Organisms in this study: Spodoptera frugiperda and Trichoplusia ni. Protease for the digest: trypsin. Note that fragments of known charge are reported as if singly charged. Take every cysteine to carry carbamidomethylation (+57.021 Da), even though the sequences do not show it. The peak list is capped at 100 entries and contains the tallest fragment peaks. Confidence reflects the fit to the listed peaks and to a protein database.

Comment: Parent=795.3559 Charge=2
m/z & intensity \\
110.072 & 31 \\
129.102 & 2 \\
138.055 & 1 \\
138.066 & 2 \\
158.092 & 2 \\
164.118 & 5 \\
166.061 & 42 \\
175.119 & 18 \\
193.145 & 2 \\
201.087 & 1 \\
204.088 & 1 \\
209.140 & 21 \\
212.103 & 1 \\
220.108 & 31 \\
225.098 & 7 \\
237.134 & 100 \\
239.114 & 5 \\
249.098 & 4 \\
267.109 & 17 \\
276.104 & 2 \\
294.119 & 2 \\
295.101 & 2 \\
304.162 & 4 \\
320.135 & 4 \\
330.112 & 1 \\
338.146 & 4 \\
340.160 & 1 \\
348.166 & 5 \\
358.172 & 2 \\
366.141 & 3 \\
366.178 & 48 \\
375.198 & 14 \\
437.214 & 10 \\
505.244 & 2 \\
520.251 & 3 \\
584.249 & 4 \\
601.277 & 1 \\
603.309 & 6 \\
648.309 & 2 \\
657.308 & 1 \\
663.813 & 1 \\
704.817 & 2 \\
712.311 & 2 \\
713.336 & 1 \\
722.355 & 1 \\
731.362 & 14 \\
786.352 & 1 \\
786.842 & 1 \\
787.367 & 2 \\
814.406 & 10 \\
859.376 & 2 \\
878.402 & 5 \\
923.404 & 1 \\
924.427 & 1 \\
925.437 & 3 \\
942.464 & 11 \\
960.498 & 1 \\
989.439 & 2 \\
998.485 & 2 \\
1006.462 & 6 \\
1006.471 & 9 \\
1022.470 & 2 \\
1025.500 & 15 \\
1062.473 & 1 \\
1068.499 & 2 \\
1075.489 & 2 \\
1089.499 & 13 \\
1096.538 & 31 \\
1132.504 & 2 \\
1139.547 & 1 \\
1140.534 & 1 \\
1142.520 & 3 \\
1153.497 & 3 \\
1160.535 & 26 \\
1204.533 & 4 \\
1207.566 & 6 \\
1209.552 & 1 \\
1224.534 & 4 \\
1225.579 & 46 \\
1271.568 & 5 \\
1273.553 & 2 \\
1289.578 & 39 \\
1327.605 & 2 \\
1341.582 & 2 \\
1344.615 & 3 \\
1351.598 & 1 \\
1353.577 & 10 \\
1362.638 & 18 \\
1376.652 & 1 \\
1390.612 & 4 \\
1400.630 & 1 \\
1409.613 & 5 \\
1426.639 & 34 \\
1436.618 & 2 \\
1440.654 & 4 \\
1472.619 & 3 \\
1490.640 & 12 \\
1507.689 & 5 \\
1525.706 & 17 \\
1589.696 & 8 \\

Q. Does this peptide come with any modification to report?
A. Yes, modified as follows: oxidation on M5 and oxidation on M7.

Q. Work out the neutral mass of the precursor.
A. Evaluating 2 × (m/z − 1.00728) gives 1588.697 Da.

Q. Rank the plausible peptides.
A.
* VHEAM[+15.9949]QM[+15.9949]QVEAER (prob. 0.99)

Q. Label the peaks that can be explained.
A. 110.072 is immonium H, 158.092 is y1-NH3+, 175.119 is y1+, 209.140 is a2+, 237.134 is b2+, 304.162 is y2+, 320.135 is HEA-H2O internal, 338.146 is HEA internal, 348.166 is b3-H2O+, 358.172 is y3-NH3+, 366.178 is b3+, 375.198 is y3+, 437.214 is b4+, 520.251 is b5-CH4SO+, 584.249 is b5+, 603.309 is y5+, 648.309 is b6-CH4SO+, 712.311 is b6+, 731.362 is y6+, 786.352 is precursor-H2O++, 786.842 is precursor-NH3++, 814.406 is y7-CH4SO+, 878.402 is y7+, 923.404 is b8-CH4SO+, 942.464 is y8-CH4SO+, 989.439 is y8-NH3+, 1006.462 is y8+, 1022.470 is b9-CH4SO+, 1089.499 is y9-CH4SO+, 1153.497 is y9+, 1160.535 is y10-CH4SO+, 1224.534 is y10+, 1289.578 is y11-CH4SO+, 1351.598 is b12-CH4SO+, 1353.577 is y11+, 1426.639 is y12-CH4SO+, 1472.619 is y12-H2O+, 1490.640 is y12+, 1589.696 is precursor+

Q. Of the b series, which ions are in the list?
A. b2, b3, b4, b5 and b6.

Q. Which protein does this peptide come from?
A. SFRICE_002195 (SFRICE_002195, A0A2H1VPH5, Spodoptera frugiperda), residues 200 to 212; the same sequence is also encoded elsewhere (other genes: 2).

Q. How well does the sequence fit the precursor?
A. The mass error is -0.1 ppm, as the calculated m/z is 795.3560.

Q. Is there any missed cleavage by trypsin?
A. No missed sites.